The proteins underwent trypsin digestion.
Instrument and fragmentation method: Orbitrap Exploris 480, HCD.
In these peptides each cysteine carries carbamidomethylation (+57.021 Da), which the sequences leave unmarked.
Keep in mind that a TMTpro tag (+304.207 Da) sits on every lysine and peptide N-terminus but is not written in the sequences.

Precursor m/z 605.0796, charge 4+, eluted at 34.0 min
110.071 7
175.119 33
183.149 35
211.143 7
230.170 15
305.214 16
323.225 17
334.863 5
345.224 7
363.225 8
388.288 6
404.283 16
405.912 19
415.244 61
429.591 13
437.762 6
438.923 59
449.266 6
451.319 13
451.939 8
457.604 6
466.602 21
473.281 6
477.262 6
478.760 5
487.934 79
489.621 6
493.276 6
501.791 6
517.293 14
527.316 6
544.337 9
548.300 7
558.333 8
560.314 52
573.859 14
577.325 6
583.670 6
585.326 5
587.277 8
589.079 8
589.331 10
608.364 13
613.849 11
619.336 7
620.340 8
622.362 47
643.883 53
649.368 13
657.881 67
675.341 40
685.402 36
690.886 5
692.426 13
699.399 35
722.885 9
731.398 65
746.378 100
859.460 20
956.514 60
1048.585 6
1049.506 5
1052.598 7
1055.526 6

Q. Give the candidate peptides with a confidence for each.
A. RRQEQIQAM[Oxidation]PLADSQAVR
Posterior probability: 99%

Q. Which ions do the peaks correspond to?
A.
y1: 175.119
y3: 345.224
y4: 473.281
y5: 560.314
y6: 675.341
y7: 746.378
y8: 859.460
y9: 956.514
y9(2+): 478.760
b4(2+): 437.762
b5(2+): 501.791
b5(3+): 334.863
b6(2+): 558.333
b7(2+): 622.362
b7(3+): 415.244
b8(2+): 657.881
b8(3+): 438.923
b9(2+): 731.398
b9(3+): 487.934
b5-NH3(2+): 493.276
b7-NH3(2+): 613.849
b8-NH3(2+): 649.368
b9-NH3(2+): 722.885
parent-CH4SO(4+): 589.079
int(PL-CO): 183.149
int(PL): 211.143
whole tag: 305.214
parent-CH4SO(4+) iso1: 589.331

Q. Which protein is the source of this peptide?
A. Plectin (PLEC, Q15149), residues 1365 to 1382.